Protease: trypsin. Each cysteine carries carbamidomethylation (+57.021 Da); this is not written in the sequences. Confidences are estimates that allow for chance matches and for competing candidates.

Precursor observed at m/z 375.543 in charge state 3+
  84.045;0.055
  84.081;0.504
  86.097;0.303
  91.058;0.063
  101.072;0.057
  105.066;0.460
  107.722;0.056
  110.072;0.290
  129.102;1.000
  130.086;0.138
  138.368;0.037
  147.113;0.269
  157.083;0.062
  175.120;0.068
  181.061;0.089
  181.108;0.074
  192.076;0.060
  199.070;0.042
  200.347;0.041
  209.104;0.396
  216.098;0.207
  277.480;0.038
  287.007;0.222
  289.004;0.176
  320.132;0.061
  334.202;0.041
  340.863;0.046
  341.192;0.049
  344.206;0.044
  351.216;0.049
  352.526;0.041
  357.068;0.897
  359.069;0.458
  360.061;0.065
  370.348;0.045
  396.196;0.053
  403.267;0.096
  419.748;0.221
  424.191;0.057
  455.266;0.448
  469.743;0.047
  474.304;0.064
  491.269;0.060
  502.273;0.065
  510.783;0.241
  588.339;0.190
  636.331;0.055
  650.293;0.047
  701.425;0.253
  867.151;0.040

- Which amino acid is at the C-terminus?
  It is lysine (K).

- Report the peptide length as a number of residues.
  Length: 11 residues.

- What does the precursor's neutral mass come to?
  (m/z − 1.00728) × 3 = 1123.607 Da.

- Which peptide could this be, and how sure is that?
  SQAHINAGAKK, high

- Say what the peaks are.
  147.113 = y1 +K, 403.267 = y4 +GAK, 474.304 = y5 +A, 588.339 = y6 +N, 701.425 = y7 +I, 351.216 = y7 2+, 419.748 = y8 2+ +H, 455.266 = y9 2+ +A, 216.098 = b2 +SQ, 424.191 = b4 +AH, 129.102 = y1-H2O, 130.086 = y1-NH3, 510.783 = y10-NH3 2+, 199.070 = b2-NH3, 396.196 = a4, 84.045 = imm. Q-NH3, 84.081 = imm. K-NH3, 86.097 = imm. L/I, 101.072 = imm. Q, 110.072 = imm. H